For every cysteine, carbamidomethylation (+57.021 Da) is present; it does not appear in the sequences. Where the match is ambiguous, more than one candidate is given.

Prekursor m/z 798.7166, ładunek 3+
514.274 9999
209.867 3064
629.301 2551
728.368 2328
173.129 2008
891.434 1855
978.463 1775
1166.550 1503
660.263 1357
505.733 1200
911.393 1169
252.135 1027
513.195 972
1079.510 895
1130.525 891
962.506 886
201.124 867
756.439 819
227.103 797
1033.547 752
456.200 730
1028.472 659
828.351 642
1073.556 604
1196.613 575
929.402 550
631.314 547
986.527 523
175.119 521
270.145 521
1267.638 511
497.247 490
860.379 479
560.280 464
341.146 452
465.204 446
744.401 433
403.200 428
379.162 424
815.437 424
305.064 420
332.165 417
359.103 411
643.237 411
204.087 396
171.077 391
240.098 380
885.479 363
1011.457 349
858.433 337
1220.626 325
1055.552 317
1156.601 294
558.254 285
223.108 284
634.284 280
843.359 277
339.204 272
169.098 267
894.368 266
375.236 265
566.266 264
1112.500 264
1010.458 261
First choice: SLPENGDFPATVSTSYVDPNQR
Match confidence: very strong, 99%
Other candidates: none close
Mods: none | Formula: C103H156N28O38 | Calculated mass: 2393.1135 Da | Share of listed intensity explained: 58% | Bond coverage: 11 of 21 | Protein match: SPARC-like protein 1 (Sparcl1, P70663) | Protein positions: 125-146 | Protein's organism: Mus musculus | Order taken from the database: S1-L2, P3-F8, P9-A10, T11-V12, P19-Q21
Assigned peaks:
514.274 y4
629.301 y5
728.368 y6
173.129 a2
891.434 y7
978.463 y8
1166.550 y10
660.263 PENGDF internal
252.135 PAT-H2O internal
513.195 PENGD internal
1079.510 y9
201.124 b2
227.103 PE internal
1028.472 b10
175.119 y1
270.145 PAT internal
497.247 y4-NH3
860.379 b8
341.146 PEN internal
843.359 b8-NH3
169.098 PA internal
1112.500 b11-NH3
1010.458 b10-H2O

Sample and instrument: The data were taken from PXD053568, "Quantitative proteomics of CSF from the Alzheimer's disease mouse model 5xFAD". Sampled organism(s): Mus musculus. Conditions of this sample: material: cerebrospinal fluid. For digestion, trypsin was used. These are HCD spectra acquired on Q Exactive HF.